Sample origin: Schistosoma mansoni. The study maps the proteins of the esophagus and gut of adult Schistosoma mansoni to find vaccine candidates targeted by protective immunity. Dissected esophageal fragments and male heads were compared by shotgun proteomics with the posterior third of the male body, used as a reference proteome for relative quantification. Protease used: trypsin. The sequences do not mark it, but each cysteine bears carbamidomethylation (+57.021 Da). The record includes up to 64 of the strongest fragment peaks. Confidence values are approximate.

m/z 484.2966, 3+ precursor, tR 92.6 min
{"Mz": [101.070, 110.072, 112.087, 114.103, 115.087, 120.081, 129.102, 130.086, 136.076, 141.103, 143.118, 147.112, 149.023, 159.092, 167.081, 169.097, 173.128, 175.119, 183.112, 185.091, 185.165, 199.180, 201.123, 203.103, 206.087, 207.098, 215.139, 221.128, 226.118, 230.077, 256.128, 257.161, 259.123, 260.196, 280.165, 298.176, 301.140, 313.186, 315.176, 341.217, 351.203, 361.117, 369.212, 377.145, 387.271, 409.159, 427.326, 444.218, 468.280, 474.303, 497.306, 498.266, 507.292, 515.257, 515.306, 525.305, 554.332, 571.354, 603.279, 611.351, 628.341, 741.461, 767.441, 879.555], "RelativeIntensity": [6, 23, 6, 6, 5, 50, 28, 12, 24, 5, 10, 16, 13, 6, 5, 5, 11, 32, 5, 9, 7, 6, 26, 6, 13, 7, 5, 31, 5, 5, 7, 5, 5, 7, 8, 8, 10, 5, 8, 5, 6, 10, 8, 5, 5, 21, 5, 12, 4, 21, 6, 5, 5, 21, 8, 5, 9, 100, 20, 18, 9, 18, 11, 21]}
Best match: NKPASLVGIPSLVR (prob. 99%)
Modifications: none; Backbone bonds with an ion: 8 of 13; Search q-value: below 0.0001; Species: Schistosoma mansoni; Measured neutral mass: 1449.868 Da; Order taken from the database: N1-S5, L12-V13
Labelled peaks:
- y5, 571.35
- y1, 175.12
- y4, 474.30
- y7, 741.46
- b6, 611.35
- b8, 767.44
- y5-NH3, 554.33
- internal IPS, 298.18
- internal PASL, 369.21
- internal IPS-H2O, 280.17
- internal PAS, 256.13
- R-NH3 immonium, 112.09
- internal PASLVG, 525.31
- b5, 498.27
- y2-NH3, 257.16
- y3, 387.27
- b2-NH3, 226.12
- internal PASLV, 468.28